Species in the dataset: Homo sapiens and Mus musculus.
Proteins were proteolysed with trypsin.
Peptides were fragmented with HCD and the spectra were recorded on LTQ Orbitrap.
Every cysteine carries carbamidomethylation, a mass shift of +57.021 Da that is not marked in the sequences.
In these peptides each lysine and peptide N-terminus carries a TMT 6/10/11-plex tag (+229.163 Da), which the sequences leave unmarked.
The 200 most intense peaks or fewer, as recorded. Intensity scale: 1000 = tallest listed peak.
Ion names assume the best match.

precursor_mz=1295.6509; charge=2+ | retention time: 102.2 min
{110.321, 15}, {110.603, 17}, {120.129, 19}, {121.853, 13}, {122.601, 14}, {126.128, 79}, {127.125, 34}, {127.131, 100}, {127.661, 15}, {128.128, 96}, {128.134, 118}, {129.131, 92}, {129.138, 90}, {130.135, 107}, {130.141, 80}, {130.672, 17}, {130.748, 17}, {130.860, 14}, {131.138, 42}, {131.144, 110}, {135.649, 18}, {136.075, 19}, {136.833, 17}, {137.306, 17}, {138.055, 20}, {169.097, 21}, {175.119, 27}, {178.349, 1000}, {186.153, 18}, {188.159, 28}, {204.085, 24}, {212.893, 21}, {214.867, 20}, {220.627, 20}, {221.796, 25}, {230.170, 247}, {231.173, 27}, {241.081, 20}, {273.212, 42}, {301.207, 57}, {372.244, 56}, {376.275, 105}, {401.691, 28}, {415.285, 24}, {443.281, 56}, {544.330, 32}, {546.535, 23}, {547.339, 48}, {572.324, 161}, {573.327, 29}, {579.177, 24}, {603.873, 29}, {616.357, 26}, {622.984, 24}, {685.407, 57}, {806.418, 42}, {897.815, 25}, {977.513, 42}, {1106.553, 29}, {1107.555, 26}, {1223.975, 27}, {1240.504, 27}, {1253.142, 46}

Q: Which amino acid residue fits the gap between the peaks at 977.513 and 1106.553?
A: Taking the difference yields 129.040, in agreement with glutamate (E), residue mass 129.043.

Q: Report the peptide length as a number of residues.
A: 20 residues in total.

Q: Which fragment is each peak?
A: y1 +K 376.275, y3 +GN 547.339, y6 +GSD 806.418, b1 +A 301.207, b2 +A 372.244, b3 +A 443.281, b4 +E 572.324, b5 +I 685.407, b7 +YE 977.513, b8 +E 1106.553, a1 273.212, a3 415.285, a4 544.330, imm. Y 136.075, tag ion 230.170, reporter 126.128, reporter 127.125, reporter 127.131, reporter 128.128, reporter 128.134, reporter 129.131, reporter 129.138, reporter 130.135, reporter 130.141, reporter 131.138, reporter 131.144, tag ion+i 231.173, b4+i 573.327, b8+i 1107.555

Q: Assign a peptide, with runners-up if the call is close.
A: AAAEIYEEFLAAFEGSDGNK
Chance of being right: 99%

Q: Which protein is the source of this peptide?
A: U2 snRNP-associated SURP motif-containing protein (U2SURP, O15042, Homo sapiens), residues 112 to 131 (shared; other genes: 1).